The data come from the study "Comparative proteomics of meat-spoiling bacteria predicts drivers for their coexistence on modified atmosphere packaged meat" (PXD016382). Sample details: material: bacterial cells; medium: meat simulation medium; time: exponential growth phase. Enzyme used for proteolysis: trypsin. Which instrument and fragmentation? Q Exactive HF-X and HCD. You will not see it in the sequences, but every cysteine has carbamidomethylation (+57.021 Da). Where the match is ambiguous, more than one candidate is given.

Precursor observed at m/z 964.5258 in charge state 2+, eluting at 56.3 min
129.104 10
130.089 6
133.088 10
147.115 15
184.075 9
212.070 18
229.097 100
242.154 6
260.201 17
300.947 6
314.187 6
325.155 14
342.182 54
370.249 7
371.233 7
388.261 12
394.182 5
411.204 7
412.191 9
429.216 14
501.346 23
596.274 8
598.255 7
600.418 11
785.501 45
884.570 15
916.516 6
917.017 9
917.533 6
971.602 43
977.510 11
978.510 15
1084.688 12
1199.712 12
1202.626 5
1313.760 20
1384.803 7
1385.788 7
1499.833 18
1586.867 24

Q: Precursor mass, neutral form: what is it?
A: 1927.037 Da = 2 × (m/z − 1.00728).

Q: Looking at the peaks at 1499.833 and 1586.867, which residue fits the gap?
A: Here the gap is 87.034, a match for serine (S) with its residue mass of 87.032.

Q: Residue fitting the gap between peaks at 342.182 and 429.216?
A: The spacing of 87.034 matches serine (S), whose residue mass is 87.032.

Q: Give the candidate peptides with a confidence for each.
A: NNLSN[Deamidated]ANDLSVGQVLQLK
Chance of being right: 0.95

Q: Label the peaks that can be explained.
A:
129.104: y1-H2O
130.089: y1-NH3
147.115: y1
212.070: b2-NH3
229.097: b2
242.154: int. LQ
260.201: y2
314.187: a3
325.155: b3-NH3
342.182: b3
370.249: y3-H2O
371.233: y3-NH3
388.261: y3
411.204: b4-H2O
412.191: b4-NH3
429.216: b4
501.346: y4
598.255: b6-NH3
600.418: y5
785.501: y7
884.570: y8
971.602: y9
1084.688: y10
1199.712: y11
1313.760: y12
1384.803: y13
1499.833: y14
1586.867: y15

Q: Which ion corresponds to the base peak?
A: At m/z 229.097: b2, corresponding to the first 2 residues (NN), charge 1+.

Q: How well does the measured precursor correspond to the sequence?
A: +18.7 ppm, based on a calculated m/z of 964.5078.

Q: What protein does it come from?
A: Endopeptidase p60 (CNY62_03815, A0A1D2L2U8, Brochothrix thermosphacta), residues 417 to 434 (not unique: other genes encoding it, 1).